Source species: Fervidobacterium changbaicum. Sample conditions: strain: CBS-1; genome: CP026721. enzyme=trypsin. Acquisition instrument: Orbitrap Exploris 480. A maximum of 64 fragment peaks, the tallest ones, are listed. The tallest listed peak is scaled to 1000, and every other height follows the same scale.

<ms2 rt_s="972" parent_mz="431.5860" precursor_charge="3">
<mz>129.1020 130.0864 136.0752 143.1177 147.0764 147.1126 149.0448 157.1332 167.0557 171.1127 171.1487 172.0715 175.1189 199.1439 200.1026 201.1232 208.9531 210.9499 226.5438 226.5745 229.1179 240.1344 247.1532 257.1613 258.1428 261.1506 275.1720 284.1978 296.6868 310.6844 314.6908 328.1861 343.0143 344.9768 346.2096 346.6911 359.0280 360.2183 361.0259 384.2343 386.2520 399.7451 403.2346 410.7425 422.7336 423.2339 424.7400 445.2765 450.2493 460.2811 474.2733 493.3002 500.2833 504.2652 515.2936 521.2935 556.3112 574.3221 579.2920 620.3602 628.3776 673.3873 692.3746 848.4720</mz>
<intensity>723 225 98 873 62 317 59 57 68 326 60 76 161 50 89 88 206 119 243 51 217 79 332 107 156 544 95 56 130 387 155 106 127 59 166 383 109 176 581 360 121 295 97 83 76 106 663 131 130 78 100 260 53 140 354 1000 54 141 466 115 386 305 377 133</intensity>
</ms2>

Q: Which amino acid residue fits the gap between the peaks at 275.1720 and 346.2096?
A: The peaks are 71.0376 apart, matching alanine (A) with residue mass 71.0371.

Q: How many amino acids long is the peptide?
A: Peptide length = 11 residues.

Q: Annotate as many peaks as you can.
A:
147.1126 → y(1) +K
275.1720 → y(2) +Q
346.2096 → y(3) +A
445.2765 → y(4) +V
574.3221 → y(5) +E
673.3873 → y(6) +V
384.2343 → b(3) +RIN
521.2935 → b(4) +H
261.1506 → b(4)²⁺
620.3602 → b(5) +V
310.6844 → b(5)²⁺
360.2183 → b(6)²⁺ +V
848.4720 → b(7) +E
424.7400 → b(7)²⁺
474.2733 → b(8)²⁺ +V
129.1020 → y(1)-H2O
130.0864 → y(1)-NH3
257.1613 → y(2)-H2O
258.1428 → y(2)-NH3
556.3112 → y(5)-H2O
504.2652 → b(4)-NH3
493.3002 → a(4)
328.1861 → VVE internal

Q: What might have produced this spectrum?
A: RINHVVEVAQK
Conf.: 0.99
Lower-ranked matches: none